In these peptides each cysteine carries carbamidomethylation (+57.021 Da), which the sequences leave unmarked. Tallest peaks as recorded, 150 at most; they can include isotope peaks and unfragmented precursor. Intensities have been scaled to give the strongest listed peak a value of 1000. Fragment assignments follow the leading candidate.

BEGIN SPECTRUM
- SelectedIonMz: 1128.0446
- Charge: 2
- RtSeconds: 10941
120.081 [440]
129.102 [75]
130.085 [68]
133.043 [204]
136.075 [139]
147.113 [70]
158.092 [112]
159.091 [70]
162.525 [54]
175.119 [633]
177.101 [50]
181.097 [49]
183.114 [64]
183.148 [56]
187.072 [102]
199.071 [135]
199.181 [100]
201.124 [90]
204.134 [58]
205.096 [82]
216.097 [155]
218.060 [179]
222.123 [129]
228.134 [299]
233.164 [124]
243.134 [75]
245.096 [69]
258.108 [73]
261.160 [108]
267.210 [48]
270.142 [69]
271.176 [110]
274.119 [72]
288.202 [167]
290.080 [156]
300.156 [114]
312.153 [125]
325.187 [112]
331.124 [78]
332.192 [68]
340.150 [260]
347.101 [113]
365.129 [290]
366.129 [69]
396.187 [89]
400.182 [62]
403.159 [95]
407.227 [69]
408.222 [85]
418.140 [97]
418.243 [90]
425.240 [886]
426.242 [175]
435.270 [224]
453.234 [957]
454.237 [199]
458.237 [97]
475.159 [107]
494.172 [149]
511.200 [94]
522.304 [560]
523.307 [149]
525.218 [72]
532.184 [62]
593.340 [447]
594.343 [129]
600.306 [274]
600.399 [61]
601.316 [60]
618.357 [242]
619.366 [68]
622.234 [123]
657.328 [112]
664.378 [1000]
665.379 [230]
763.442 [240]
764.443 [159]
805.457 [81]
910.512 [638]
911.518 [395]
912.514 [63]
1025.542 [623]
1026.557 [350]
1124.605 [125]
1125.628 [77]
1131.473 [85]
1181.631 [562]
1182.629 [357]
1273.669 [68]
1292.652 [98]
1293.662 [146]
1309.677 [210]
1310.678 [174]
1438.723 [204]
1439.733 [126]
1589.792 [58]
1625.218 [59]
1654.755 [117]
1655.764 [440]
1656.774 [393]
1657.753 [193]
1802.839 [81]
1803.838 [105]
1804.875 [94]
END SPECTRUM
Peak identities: 175.119 [y1+], 288.202 [y2+], 435.270 [y3+], 522.304 [y4+], 593.340 [y5+], 664.378 [y6+], 763.442 [y7+], 910.512 [y8+], 1025.542 [y9+], 1124.605 [y10+], 1181.631 [y11+], 1309.677 [y12+], 1438.723 [y13+], 1655.764 [y15+], 1802.839 [y16+], 340.150 [b3+], 453.234 [b4+], 600.306 [b5+], 657.328 [b6+], 1131.473 [b10+], 158.092 [y1-NH3+], 271.176 [y2-NH3+], 418.243 [y3-NH3+], 1292.652 [y12-NH3+], 199.071 [a2+], 312.153 [a3+], 425.240 [a4+], 177.101 [int. FG-CO], 205.096 [int. FG], 218.060 [int. GC], 233.164 [int. IF-CO], 258.108 [int. EQ], 261.160 [int. IF], 290.080 [int. CE], 347.101 [int. GCE], 365.129 [int. FGC], 400.182 [int. QGVD], 418.140 [int. CEQ], 475.159 [int. GCEQ], 494.172 [int. FGCE], 120.081 [immonium F], 133.043 [immonium C(cam)], 366.129 [int. FGC 13C], 426.242 [a4+ 13C], 454.237 [b4+ 13C], 523.307 [y4+ 13C], 594.343 [y5+ 13C], 665.379 [y6+ 13C], 764.443 [y7+ 13C], 911.518 [y8+ 13C], 912.514 [y8+ 13C2], 1182.629 [y11+ 13C], 1293.662 [y12-NH3+ 13C], 1310.678 [y12+ 13C], 1439.733 [y13+ 13C], 1656.774 [y15+ 13C], 1803.838 [y16+ 13C]
Interpretation: [Gln->pyro-Glu]-QDLIFGCEQGVDFVAASFIR (0.99)
Modifications: cyclisation to pyroglutamate on the N-terminus
Error: +0.8 ppm
Share of listed intensity explained: 76%
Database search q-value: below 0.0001
Species: Proteus mirabilis
Order not fixed by the main ion series: Q1-L3

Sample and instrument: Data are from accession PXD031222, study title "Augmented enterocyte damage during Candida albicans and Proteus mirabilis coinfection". The study covers Candida albicans and Proteus mirabilis HI4320. Sample details: strain: HI4320; medium: KBM cell culture medium; treatment: none (unconditioned medium); time: 5 h. Proteins were digested with trypsin. Run on Q Exactive HF.